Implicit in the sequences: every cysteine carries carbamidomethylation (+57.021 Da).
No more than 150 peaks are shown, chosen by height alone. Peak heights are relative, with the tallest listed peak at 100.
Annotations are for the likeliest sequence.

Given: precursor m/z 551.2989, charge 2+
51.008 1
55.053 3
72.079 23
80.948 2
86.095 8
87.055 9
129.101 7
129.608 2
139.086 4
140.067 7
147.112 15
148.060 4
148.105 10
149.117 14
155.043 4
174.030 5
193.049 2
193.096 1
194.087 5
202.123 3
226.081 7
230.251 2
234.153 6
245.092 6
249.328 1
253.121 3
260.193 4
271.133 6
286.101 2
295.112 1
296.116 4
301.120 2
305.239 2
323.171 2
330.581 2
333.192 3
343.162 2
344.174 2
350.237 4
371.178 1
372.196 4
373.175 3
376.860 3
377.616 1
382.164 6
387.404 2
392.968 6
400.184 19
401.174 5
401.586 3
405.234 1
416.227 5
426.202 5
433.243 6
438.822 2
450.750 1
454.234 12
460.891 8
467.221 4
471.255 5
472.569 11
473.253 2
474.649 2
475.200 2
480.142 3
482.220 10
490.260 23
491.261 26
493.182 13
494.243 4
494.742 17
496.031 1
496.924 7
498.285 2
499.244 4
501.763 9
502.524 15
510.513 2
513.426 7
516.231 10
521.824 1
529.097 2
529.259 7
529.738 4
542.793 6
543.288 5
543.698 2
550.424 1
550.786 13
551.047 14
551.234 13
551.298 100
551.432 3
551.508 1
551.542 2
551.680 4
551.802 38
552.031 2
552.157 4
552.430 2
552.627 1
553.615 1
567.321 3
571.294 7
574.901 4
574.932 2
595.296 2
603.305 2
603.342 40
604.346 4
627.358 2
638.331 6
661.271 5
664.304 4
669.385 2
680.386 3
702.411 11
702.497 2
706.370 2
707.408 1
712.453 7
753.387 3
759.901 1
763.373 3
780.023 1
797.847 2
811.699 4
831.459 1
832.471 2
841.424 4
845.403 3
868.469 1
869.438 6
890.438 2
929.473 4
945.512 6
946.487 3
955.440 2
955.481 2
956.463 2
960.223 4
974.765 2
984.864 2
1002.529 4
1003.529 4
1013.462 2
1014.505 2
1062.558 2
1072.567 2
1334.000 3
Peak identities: y1 +K 147.112, y4 +QAS 433.243, y5 +G 490.260, y6 +L 603.342, y7 +V 702.411, y8 +E 831.459, y8 2+ 416.227, y9 +N 945.512, y9 2+ 473.253, y10 +G 1002.529, y10 2+ 501.763, b4 400.184, b5 +V 499.244, b10 955.481, b2-H2O 139.086, b4-H2O 382.164, b5-NH3 482.220, b6-NH3 595.296, a2 129.101, a5 471.255, prec-NH3 2+ 542.793, prec 2+ 551.298, NEV internal 343.162, V immonium 72.079, L/I immonium 86.095, N immonium 87.055, y6 13C 604.346, y10 13C 1003.529
Suggested sequence: VGNEVLGQASK (very strong)
Modifications: none | Error: +0.6 ppm | Matched intensity: 38% | Source protein: RuBisCO large subunit-binding protein subunit beta (L484_002945, W9QWD3)

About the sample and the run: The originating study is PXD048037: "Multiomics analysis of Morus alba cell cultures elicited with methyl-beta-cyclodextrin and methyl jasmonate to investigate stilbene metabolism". The origin of the sample is Morus alba. Recorded for this sample: material: suspension culture cells; extract: total protein, phenol extraction, tryptic digest. Cleaved with trypsin. Run on 6550 iFunnel Q-TOF LC/MS, fragmented with CID.